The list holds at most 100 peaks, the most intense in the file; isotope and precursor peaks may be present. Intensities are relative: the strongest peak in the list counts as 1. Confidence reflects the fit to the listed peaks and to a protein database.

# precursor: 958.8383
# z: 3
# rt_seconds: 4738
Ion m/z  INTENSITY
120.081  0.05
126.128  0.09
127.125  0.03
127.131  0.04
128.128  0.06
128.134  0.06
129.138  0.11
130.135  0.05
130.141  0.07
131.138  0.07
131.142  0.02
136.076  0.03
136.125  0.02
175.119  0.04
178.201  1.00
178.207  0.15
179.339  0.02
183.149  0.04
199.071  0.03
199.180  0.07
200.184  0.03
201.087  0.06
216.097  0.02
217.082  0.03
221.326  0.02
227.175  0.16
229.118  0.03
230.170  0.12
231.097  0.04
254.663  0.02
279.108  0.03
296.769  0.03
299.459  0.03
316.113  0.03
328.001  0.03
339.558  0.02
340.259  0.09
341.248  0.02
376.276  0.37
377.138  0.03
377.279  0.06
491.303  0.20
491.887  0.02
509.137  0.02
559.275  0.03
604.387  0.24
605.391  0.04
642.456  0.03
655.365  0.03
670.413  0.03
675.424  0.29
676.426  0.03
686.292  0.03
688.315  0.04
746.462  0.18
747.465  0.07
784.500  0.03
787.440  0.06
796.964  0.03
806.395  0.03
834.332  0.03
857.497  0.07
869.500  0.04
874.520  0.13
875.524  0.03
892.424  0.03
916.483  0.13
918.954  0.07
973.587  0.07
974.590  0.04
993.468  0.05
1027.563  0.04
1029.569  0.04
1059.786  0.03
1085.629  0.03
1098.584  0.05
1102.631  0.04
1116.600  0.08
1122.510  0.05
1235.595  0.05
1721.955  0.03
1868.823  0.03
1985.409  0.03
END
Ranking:
#1 ILLLDEATSALDTESEAEVQAALDK[+229.1629] | very high
PTMs: a TMT 6/10/11-plex tag on K25 | Theoretical neutral mass: 2873.4960 Da | Error: -1.0 ppm | Matched intensity: 51% | Cleavages seen: 12 of 24 | Protein's organism: Mus musculus | Order not fixed by the main ion series: L4-T8, S9-A10, L11-A17
Fragment annotation:
reporter ion 126.128
reporter ion 127.125
reporter ion 127.131
reporter ion 128.128
reporter ion 128.134
reporter ion 129.138
reporter ion 130.135
reporter ion 130.141
reporter ion 131.138
reporter ion 131.142
a2 199.180
b2 227.175
tag ion 230.170
DEA internal 316.113
b3 340.259
y1 376.276
y1 13C 377.279
y2 491.303
y3 604.387
y3 13C 605.391
y4 675.424
y4 13C 676.426
y5 746.462
y5 13C 747.465
y6-NH3 857.497
b8 869.500
y6 874.520
y6 13C 875.524
y7 973.587
y7 13C 974.590
b10 1027.563
y8 1102.631

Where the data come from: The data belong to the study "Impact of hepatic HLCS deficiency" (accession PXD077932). Sample origin: Mus musculus. Recorded for this sample: run type: fraction series; material: liver; genotype: Hlcs floxed; time: 24 h fasted; tmt mix: eGFP-injected control and iCre-injected Hlcs liver knockout; fraction: 18. Digestion enzyme: trypsin. Precursors were fragmented using HCD; instrument: Orbitrap Fusion Lumos.